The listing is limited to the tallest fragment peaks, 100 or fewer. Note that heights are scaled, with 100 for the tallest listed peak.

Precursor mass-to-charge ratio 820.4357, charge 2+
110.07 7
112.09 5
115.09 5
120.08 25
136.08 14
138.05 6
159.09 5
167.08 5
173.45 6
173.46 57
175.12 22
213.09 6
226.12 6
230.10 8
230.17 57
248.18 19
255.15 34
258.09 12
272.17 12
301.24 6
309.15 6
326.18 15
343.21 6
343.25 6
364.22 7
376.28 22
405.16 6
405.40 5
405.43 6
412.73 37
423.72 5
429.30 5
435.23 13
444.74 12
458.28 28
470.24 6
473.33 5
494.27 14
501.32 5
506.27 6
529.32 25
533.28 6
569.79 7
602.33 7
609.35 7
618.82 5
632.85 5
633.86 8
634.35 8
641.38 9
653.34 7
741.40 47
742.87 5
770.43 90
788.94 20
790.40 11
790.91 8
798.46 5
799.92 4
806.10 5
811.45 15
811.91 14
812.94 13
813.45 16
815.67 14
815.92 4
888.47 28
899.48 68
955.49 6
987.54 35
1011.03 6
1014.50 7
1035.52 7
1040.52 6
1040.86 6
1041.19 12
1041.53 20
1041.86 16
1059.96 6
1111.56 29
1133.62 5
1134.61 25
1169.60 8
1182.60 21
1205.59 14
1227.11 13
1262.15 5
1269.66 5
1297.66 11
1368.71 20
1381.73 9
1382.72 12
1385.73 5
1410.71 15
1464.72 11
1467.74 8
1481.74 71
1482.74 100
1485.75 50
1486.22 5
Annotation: y1 = 175.12, y2 = 272.17, y3 = 343.21, y4 = 506.27, y5 = 653.34, y7 = 899.48, y8 = 1014.50, y9 = 1111.56, y10 = 1182.60, b1 = 458.28, b2 = 529.32, b4 = 741.40, b5 = 888.47, b5^2 = 444.74, b6 = 987.54, b6^2 = 494.27, b7 = 1134.61, b8 = 1297.66, b9 = 1368.71, y2-NH3 = 255.15, y3-NH3 = 326.18, a2 = 501.32, a8 = 1269.66, imm(R-NH3) = 112.09, imm(F) = 120.08, imm(Y) = 136.08, whole tag = 230.17
Possible sequences:
1. (tmt)-K(succ)APDFVFYAPR	90%
Monoisotopic mass: 1638.8609 Da
Precursor error: -2.5 ppm
Neutral mass: 1638.857 Da
Residues the ladder does not order: none

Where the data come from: Sample: Homo sapiens. The sample: material: sperm from semen; clinical group: normal. The digest was prepared with trypsin. Which instrument and fragmentation? Orbitrap Fusion and HCD.